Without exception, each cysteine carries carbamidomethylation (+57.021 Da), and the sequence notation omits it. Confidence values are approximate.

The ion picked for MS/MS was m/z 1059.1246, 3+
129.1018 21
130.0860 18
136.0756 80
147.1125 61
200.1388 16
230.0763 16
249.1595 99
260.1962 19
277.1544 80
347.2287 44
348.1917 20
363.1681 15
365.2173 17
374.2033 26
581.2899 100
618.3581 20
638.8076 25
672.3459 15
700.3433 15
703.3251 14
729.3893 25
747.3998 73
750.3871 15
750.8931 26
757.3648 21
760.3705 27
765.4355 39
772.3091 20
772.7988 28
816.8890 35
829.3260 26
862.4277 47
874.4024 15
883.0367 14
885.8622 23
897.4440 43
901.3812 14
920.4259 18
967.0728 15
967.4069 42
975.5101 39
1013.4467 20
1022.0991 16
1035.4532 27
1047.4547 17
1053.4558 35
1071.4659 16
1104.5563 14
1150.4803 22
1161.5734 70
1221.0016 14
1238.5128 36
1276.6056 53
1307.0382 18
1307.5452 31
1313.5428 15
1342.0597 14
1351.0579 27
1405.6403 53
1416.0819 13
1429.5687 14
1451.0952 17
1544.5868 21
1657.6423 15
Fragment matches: 147.1125 (y1 +K) | 260.1962 (y2 +L) | 347.2287 (y3 +S) | 618.3581 (y5 +RD) | 747.3998 (y6 +E) | 374.2033 (y6(2+)) | 862.4277 (y7 +D) | 975.5101 (y8 +I) | 1104.5563 (y9 +E) | 1161.5734 (y10 +G) | 581.2899 (y10(2+)) | 1276.6056 (y11 +D) | 638.8076 (y11(2+)) | 1405.6403 (y12 +E) | 703.3251 (y12(2+)) | 816.8890 (y14(2+) +NL) | 874.4024 (y15(2+) +D) | 1013.4467 (y17(2+) +YD) | 1238.5128 (y21(2+)) | 1307.0382 (y22(2+) +H) | 967.0728 (y25(3+) +AQS) | 277.1544 (b2 +LY) | 348.1917 (b3 +A) | 700.3433 (b6 +QSH) | 757.3648 (b7 +G) | 920.4259 (b8 +Y) | 1035.4532 (b9 +D) | 1150.4803 (b10 +D) | 1313.5428 (b11 +Y) | 772.3091 (b13(2+) +DD) | 1657.6423 (b14 +N) | 829.3260 (b14(2+)) | 885.8622 (b15(2+) +L) | 129.1018 (y1-H2O) | 130.0860 (y1-NH3) | 729.3893 (y6-H2O) | 1342.0597 (y23-NH3(2+)) | 249.1595 (a2) | 672.3459 (a6) | 1053.4558 (p-NH3(3+)) | 230.0763 (internal-DN) | 363.1681 (internal-YAQ) | 136.0756 (imm Y) | 967.4069 (y25(3+) iso1) | 1307.5452 (y22(2+) iso1)
ID: LYAQSHGYDDYDDNLEDGEIDERDSLK
ID confidence: 99%
Competing matches: -
Modifications: none
Molecular formula: C134H195N35O55
Theoretical neutral mass: 3174.3538 Da
Error: -0.6 ppm
Neutral mass: 3174.352 Da

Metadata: The sample was digested using trypsin. The instrument used was Orbitrap Fusion.